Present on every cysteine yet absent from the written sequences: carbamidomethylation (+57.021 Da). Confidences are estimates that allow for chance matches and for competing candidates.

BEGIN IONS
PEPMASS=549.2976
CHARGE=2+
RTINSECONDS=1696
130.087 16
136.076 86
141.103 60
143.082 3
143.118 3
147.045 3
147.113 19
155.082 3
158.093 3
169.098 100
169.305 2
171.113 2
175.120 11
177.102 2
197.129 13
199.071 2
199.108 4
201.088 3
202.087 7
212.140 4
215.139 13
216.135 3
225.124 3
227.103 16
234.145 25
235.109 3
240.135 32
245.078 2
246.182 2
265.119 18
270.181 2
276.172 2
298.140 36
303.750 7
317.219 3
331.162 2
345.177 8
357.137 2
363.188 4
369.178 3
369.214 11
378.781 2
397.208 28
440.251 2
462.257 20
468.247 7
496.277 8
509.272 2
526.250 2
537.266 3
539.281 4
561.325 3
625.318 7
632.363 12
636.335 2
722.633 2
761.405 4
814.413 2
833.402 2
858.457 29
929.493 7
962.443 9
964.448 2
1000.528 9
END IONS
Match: PAAPEAVVESK (99%)
Calculated mass: 1096.5764 Da
Precursor error: +3.8 ppm
Cleavages seen: 10 of 10
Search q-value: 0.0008
Precursor neutral mass: 1096.581 Da
Residues the ladder does not order: none
Identified fragments:
| m/z | ion |
|---|---|
| 169.098 | b2 |
| 141.103 | a2 |
| 298.140 | int APE |
| 240.135 | b3 |
| 858.457 | y8 |
| 397.208 | int PEAV |
| 234.145 | y2 |
| 462.257 | y4 |
| 147.113 | y1 |
| 227.103 | int PE |
| 130.087 | y1-NH3 |
| 632.363 | y6 |
| 1000.528 | y10 |
| 496.277 | int PEAVV |
| 345.177 | y3-H2O |
| 929.493 | y9 |
| 625.318 | int PEAVVE |
| 363.188 | y3 |
| 199.108 | int PE-CO |
| 212.140 | a3 |
| 761.405 | y7 |
| 537.266 | b6 |
| 216.135 | y2-H2O |
| 143.082 | int AA |
| 561.325 | y5 |
| 201.088 | int EA |
| 143.118 | int AV-CO |
| 369.178 | int AAPE |
| 171.113 | int AV |
| 270.181 | int AVV |
| 636.335 | b7 |
| 509.272 | a6 |

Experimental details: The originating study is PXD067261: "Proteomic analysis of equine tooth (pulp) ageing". Material from Equus caballus was analysed. Label-free proteomics of horse cheek tooth dental pulp to characterise protein changes with ageing and dental disease. Teeth came from mature adult, old healthy and diseased (apical infection) horses, with old healthy teeth as age-matched controls for disease. Sample details: material: dental pulp of cheek tooth; extract: guanidine hydrochloride extract. enzyme=trypsin. The instrument in this experiment was Q Exactive HF.